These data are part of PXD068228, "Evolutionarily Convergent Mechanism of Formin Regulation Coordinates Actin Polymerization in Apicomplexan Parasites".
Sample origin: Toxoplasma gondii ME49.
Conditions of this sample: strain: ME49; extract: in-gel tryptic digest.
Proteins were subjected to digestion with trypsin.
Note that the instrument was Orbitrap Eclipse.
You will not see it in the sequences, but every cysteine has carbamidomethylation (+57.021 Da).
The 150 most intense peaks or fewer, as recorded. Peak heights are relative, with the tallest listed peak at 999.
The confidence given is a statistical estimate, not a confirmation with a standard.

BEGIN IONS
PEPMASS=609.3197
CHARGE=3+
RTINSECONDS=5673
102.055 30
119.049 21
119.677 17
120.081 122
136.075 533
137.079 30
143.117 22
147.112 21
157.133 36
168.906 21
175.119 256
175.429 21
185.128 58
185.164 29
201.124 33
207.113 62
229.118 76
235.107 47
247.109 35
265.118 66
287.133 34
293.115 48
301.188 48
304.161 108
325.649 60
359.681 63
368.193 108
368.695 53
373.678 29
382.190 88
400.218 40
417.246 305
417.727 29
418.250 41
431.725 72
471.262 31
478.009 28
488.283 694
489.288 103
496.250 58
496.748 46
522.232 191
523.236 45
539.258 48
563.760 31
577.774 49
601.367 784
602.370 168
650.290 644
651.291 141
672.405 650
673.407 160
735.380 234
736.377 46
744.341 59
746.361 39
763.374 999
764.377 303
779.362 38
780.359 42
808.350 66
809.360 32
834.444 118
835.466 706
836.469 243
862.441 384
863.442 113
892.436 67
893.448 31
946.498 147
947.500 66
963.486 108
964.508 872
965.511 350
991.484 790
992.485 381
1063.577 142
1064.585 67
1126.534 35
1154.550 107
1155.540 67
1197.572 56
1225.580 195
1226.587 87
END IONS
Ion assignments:
175.119 y1
304.161 y2
417.246 y3
488.283 y4
601.367 y5
301.188 y5²⁺
672.405 y6
835.466 y7
964.508 y8
1063.577 y9
522.232 b4
650.290 b5
325.649 b5²⁺
763.374 b6
382.190 b6²⁺
862.441 b7
431.725 b7²⁺
991.484 b8
496.250 b8²⁺
1154.550 b9
577.774 b9²⁺
1225.580 b10
287.133 y2-NH3
400.218 y3-NH3
946.498 y8-H2O
373.678 b6-NH3²⁺
735.380 a6
834.444 a7
963.486 a8
157.133 AL-CO internal
185.128 AL internal
201.124 VE-CO internal
207.113 YA-CO internal
229.118 VE internal
235.107 YA internal
265.118 EY-CO internal
293.115 EY internal
102.055 imm. E
136.075 imm. Y
137.079 imm. Y isotope
418.250 y3 isotope
489.288 y4 isotope
496.748 b8²⁺ isotope
523.236 b4 isotope
602.370 y5 isotope
651.291 b5 isotope
673.407 y6 isotope
736.377 a6 isotope
764.377 b6 isotope
836.469 y7 isotope
863.442 b7 isotope
947.500 y8-H2O isotope
965.511 y8 isotope
992.485 b8 isotope
1064.585 y9 isotope
1226.587 b10 isotope
Match: SRYDQLVEYALALER [confident]
Calculated mass: 1824.9370 Da
Protein match: MSP (Major sperm protein) domain-containing protein (TGME49_318160, A0A125YLG8)
Position in protein: 167-181